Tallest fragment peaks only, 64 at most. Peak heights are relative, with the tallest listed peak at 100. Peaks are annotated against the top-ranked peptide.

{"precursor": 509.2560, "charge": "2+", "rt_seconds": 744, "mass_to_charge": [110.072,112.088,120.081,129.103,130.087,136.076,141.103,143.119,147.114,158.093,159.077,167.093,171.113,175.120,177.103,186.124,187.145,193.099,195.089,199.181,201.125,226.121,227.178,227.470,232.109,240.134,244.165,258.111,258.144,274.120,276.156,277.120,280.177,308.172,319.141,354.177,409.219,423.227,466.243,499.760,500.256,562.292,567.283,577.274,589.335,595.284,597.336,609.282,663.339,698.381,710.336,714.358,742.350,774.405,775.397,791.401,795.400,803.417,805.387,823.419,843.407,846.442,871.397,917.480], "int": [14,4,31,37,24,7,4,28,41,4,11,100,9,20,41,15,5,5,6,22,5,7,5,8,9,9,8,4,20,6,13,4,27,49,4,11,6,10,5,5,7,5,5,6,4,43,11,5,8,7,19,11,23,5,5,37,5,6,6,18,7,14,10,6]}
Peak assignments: 110.072 = H immonium; 120.081 = F immonium; 129.103 = y1-H2O; 130.087 = y1-NH3; 147.114 = y1; 159.077 = internal TG; 167.093 = a1; 258.144 = y2-H2O; 276.156 = y2; 277.120 = internal EF; 280.177 = a2; 308.172 = b2; 409.219 = b3; 423.227 = y3; 466.243 = b4; 500.256 = prec-H2O++; 577.274 = b5-H2O; 595.284 = b5; 609.282 = y5; 710.336 = y6; 714.358 = a6; 742.350 = b6; 823.419 = y7; 871.397 = b7
Peptide call: H(cam)LTGEFEK 50%; or (cam)-HLTGEFEK 40%
Taxon: Homo sapiens | Neutral mass: 1016.497 Da

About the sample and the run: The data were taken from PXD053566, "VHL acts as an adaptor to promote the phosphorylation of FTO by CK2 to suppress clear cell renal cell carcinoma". The sample was prepared from Homo sapiens. Proteins were cut into peptides with trypsin. Fragmentation: HCD; instrument: Q Exactive HF.